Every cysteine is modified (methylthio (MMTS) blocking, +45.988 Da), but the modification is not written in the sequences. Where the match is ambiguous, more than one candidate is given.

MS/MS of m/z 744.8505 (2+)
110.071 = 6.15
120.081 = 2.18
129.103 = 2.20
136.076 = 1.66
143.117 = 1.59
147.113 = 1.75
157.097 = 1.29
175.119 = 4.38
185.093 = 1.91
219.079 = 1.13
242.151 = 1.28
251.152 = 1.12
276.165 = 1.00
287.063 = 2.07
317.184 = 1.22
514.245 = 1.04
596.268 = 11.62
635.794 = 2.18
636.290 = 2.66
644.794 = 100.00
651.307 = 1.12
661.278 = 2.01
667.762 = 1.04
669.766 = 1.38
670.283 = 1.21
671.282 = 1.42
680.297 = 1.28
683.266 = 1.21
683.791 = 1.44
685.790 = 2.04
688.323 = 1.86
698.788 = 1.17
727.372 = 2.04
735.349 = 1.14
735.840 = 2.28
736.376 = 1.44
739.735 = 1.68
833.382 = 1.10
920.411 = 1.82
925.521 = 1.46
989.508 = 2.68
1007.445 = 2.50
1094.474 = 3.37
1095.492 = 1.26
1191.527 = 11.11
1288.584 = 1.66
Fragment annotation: [(175.12, "y1 +R"), (833.38, "y7"), (920.41, "y8 +S"), (1007.45, "y9 +S"), (1094.47, "y10 +S"), (1191.53, "y11 +P"), (596.27, "y11^2"), (1288.58, "y12 +P"), (644.79, "y12^2"), (635.79, "y12-H2O^2"), (735.84, "p-H2O^2"), (157.10, "int(SP-CO)"), (185.09, "int(SP)"), (120.08, "imm F"), (136.08, "imm Y"), (636.29, "y12-H2O^2 13C")]
Best candidate: LSPPSSSSSSFSYR
Match confidence: 99%
Modified residues: none; Calculated monoisotopic mass: 1487.6892 Da; Precursor error: -1.9 ppm; Intensity explained: 75%; Bonds covered: 7 of 13; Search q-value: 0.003; Source protein: Emerin (Emd, Q63190); Neutral mass: 1487.686 Da; Order not shown by the fragments: L1-S2, S8-Y13

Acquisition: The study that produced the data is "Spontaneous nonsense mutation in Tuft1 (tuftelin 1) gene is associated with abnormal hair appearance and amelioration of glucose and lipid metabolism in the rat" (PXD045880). The sample was obtained from Rattus norvegicus. Recorded for this sample: strain: BXH6 recombinant inbred; material: liver; genotype: wild type. The digesting enzyme was trypsin. Precursors were fragmented using HCD; instrument: Orbitrap Exploris 480.